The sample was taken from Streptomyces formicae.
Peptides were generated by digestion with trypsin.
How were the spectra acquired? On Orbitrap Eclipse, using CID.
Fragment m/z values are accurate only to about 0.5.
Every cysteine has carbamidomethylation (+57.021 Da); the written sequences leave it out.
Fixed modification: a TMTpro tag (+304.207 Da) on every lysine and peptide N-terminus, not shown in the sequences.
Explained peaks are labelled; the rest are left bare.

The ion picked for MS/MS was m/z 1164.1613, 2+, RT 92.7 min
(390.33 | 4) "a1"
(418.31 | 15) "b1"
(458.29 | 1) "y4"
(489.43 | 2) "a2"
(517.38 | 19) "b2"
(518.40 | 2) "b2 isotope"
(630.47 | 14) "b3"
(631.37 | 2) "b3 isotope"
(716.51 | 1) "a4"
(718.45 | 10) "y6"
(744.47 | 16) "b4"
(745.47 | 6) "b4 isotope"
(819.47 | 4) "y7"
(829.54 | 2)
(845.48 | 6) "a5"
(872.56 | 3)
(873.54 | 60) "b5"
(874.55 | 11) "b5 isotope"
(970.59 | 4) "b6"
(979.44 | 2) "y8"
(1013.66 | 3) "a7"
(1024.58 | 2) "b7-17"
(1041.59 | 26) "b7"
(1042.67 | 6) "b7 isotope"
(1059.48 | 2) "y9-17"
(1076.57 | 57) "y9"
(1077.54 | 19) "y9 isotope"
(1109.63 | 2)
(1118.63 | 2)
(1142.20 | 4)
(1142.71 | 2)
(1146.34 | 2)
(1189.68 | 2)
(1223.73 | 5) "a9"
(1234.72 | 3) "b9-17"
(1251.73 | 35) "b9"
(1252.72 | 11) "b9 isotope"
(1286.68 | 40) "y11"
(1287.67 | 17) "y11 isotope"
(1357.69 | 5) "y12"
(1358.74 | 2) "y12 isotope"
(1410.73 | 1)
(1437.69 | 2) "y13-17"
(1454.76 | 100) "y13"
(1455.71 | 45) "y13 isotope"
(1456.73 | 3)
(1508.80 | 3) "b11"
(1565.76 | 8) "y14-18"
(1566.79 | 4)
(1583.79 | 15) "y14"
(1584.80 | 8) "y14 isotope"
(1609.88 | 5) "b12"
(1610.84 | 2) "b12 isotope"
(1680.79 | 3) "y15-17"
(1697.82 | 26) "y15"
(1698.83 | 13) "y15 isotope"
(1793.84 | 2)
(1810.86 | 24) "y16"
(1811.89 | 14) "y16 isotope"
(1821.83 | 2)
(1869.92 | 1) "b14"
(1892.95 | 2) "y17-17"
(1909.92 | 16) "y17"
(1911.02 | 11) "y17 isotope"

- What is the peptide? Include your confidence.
  LVLNEPAPLPCTPYGIIR [secure, 99%]

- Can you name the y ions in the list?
  y4, y6, y7, y8, y9, y11, y12, y13, y14, y15, y16 and y17.

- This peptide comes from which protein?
  Bifunctional protein FolD (folD, A0A291QER5), residues 130 to 147.

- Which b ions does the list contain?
  b1, b2, b3, b4, b5, b6, b7, b9, b11, b12 and b14.